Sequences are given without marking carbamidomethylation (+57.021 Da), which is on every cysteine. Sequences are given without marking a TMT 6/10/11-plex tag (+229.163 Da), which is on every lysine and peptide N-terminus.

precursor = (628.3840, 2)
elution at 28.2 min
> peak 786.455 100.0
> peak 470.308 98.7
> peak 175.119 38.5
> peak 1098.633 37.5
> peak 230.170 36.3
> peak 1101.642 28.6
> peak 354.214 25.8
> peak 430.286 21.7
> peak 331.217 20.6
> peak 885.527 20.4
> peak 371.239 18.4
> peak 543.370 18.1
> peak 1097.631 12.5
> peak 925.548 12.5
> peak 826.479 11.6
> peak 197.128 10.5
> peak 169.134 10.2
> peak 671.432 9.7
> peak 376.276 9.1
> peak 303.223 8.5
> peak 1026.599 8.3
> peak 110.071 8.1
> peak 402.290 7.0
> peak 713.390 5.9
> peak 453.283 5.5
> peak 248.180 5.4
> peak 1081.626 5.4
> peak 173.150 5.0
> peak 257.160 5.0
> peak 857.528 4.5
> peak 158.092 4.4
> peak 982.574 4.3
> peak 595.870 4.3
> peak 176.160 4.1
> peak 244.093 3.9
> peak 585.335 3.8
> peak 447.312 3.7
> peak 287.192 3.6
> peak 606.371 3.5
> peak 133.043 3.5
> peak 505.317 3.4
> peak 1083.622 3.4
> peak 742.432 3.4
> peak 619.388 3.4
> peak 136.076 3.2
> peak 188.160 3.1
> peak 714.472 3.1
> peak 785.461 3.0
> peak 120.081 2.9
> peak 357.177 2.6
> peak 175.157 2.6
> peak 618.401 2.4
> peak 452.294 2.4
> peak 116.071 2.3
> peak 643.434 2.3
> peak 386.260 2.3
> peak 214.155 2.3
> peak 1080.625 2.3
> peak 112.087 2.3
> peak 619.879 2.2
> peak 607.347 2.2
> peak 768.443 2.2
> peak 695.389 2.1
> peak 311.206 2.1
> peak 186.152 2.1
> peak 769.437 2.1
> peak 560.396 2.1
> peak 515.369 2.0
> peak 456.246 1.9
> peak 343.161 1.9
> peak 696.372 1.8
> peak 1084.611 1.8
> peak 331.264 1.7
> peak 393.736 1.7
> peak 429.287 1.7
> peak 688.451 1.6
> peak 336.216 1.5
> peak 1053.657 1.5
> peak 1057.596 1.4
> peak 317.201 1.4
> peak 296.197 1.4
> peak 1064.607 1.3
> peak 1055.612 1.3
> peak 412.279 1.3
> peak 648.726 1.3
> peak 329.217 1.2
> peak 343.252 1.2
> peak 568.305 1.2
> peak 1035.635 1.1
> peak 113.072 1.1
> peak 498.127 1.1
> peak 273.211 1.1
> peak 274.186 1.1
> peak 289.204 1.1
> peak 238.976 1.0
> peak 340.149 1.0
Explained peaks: 175.119 -> y1, 274.186 -> y2, 371.239 -> y3, 470.308 -> y4, 585.335 -> y5, 713.390 -> y6, 826.479 -> y7, 925.548 -> y8, 331.217 -> b1, 430.286 -> b2, 543.370 -> b3, 671.432 -> b4, 786.455 -> b5, 885.527 -> b6, 982.574 -> b7, 158.092 -> y1-NH3, 257.160 -> y2-NH3, 354.214 -> y3-NH3, 452.294 -> y4-H2O, 453.283 -> y4-NH3, 568.305 -> y5-NH3, 695.389 -> y6-H2O, 696.372 -> y6-NH3, 412.279 -> b2-H2O, 768.443 -> b5-H2O, 769.437 -> b5-NH3, 1064.607 -> b8-NH3, 303.223 -> a1, 402.290 -> a2, 515.369 -> a3, 643.434 -> a4, 857.528 -> a6, 169.134 -> int. VP-CO, 197.128 -> int. VP, 244.093 -> int. QD, 296.197 -> int. VPV, 343.161 -> int. QDV, 357.177 -> int. LQD, 456.246 -> int. VLQD, 112.087 -> imm(R-NH3), 230.170 -> whole tag
Best hit: TVLQDVPVR (very high, 99%)
Monoisotopic mass: 1254.7499 Da | Mass error: +2.8 ppm | Matched intensity: 71% | From protein: Alpha-2-macroglobulin (A2M, P01023) | Location: 1432-1440 | Species: Homo sapiens | Observed mass: 1254.753 Da | Specificity: one end was not made by the enzyme | Residues whose order the peaks leave open: none

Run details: The sample material stems from Homo sapiens. Digested with trypsin. Acquisition details: instrument Orbitrap Exploris 480, fragmentation HCD.